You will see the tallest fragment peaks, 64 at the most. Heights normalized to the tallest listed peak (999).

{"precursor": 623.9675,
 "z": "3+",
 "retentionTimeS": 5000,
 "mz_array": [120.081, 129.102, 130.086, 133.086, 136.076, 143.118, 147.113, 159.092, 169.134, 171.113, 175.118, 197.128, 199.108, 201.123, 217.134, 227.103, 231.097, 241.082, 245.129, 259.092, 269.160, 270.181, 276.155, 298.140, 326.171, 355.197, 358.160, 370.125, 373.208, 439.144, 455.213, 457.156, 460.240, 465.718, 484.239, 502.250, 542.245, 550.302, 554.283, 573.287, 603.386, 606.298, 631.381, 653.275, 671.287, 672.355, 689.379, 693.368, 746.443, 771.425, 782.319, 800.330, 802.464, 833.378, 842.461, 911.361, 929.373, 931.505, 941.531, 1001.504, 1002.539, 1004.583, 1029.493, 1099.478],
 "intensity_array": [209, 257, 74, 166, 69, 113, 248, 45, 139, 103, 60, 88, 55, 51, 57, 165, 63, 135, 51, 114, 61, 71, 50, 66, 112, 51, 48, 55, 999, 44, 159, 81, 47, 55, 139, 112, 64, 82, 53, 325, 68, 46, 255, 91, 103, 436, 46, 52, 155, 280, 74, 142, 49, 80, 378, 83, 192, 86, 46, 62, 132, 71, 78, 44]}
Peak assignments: 373.208 y_3 | 672.355 y_6 | 842.461 y_8 | 573.287 y_5 | 771.425 y_7 | 129.102 y_1-H2O | 147.113 y_1 | 929.373 b_8 | 227.103 EP internal | 455.213 PVEE internal | 800.330 b_7 | 169.134 PV-CO internal | 484.239 y_4-H2O | 241.082 b_2-H2O | 259.092 b_2 | 143.118 VA-CO internal | 326.171 PVE internal | 502.250 y_4 | 171.113 VA internal | 671.287 b_6 | 653.275 b_6-H2O | 197.128 PV internal | 911.361 b_8-H2O | 457.156 b_4-H2O | 782.319 b_7-H2O | 130.086 y_1-NH3 | 270.181 VAV internal | 298.140 AEP internal | 231.097 a_2 | 370.125 b_3-H2O | 199.108 EP-CO internal | 554.283 PVEEV internal | 355.197 y_3-H2O | 276.155 y_2 | 358.160 VEE internal | 941.531 y_9 | 1099.478 b_10
Assignment: EEESPVEEVAVVAEPEK [99%]
Mods: none; Error: -4.5 ppm; Intensity explained: 72%; Observed mass: 1868.881 Da

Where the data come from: Source species: Marchantia polymorpha. Enzyme: trypsin. Note that the data were acquired on Orbitrap Exploris 480 with HCD fragmentation.